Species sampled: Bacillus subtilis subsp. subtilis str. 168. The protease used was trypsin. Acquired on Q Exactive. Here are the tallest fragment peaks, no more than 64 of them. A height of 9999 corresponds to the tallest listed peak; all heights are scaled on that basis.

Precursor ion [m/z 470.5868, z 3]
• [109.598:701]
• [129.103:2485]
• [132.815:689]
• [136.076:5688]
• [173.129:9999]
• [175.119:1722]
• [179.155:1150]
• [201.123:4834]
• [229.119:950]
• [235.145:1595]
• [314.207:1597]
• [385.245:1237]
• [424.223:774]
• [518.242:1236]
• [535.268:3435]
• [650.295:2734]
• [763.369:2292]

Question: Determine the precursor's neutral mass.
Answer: The m/z less the proton mass (1.00728), all multiplied by 3, is 1408.739 Da.

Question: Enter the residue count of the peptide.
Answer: Peptide length = 12 residues.

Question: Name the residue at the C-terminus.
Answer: That is arginine (R).

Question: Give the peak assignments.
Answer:
175.119  y1
535.268  y4
650.295  y5
763.369  y6
201.123  b2
314.207  b3
385.245  b4
518.242  y4-NH3
173.129  a2
229.119  int LD
136.076  Imm-Y

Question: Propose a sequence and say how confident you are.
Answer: SILAYVLDQTMR 99%

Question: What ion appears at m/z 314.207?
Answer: m/z 314.207 is b3: the first 3 residues (SIL), charge 1+.

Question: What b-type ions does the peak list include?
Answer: b2, b3 and b4.

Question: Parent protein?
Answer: Valine--tRNA ligase (valS, Q05873), residues 671 to 682.

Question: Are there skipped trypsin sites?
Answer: The peptide contains none.